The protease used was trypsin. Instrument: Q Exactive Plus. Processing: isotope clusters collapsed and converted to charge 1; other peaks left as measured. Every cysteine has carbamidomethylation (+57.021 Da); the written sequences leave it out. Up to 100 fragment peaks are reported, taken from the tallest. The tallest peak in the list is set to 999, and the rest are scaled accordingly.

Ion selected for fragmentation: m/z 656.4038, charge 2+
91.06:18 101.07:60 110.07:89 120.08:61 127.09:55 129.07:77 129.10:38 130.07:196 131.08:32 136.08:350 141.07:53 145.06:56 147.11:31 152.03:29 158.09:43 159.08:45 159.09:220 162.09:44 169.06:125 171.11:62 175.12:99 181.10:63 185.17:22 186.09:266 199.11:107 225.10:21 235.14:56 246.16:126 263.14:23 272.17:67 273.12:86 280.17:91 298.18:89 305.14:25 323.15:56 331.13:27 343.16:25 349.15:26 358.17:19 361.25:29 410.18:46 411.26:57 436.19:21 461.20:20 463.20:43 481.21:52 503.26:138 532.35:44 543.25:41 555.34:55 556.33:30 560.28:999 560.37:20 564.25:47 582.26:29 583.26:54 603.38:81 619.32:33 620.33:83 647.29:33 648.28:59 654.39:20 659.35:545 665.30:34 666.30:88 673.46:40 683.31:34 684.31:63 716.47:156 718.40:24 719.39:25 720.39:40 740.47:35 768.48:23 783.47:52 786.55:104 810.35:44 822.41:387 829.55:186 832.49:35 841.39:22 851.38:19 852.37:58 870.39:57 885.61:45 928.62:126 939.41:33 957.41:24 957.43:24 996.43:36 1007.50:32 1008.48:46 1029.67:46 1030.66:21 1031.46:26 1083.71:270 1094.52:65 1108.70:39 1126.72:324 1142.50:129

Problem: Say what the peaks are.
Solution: 147.11 -> y1 +K | 361.25 -> y3 +TI | 532.35 -> y4 +K[+43.0058] | 603.38 -> y5 +A | 716.47 -> y6 +L | 829.55 -> y7 +I | 928.62 -> y8 +V | 1029.67 -> y9 +T | 1126.72 -> y10 +P | 186.09 -> b2 +GQ | 129.10 -> y1-H2O | 169.06 -> b2-NH3 | 158.09 -> a2 | 101.07 -> imm. Q

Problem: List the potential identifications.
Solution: {"GQPTVILAK[+43.0058]TIK": 0.90}